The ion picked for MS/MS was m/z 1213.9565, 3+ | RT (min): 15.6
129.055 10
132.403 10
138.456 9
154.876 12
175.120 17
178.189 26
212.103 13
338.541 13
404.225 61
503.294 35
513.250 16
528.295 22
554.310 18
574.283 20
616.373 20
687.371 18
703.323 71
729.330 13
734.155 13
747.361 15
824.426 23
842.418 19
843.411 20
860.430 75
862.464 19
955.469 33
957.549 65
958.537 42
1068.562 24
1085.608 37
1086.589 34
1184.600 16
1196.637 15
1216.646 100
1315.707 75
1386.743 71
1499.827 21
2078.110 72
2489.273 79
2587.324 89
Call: FGAGATAGNIPPPPPGC[+57.0215]PPNAAQLAVMQGANVLVTQR
Conf.: 90%
Modifications: carbamidomethylation on C17
Calculated mass: 3638.8450 Da
Precursor error: +0.7 ppm
Residues the ladder does not order: F1-I10, P15-C17, P18-Q23, G29-V32, T35-Q36
Peak labels: 175.120 -> y1, 404.225 -> y3, 503.294 -> y4, 616.373 -> y5, 957.549 -> y9, 1085.608 -> y10, 1216.646 -> y11, 1315.707 -> y12, 1386.743 -> y13, 1499.827 -> y14, 2078.110 -> y20, 1196.637 -> y23^2+, 2489.273 -> y24, 860.430 -> b10, 1068.562 -> y10-NH3, 729.330 -> b9-H2O, 842.418 -> b10-H2O, 843.411 -> b10-NH3, 212.103 -> internal PN

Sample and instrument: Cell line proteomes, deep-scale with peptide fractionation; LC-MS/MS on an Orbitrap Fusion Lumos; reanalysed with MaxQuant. Digestion of the proteins employed trypsin. MS instrument: Orbitrap Fusion Lumos.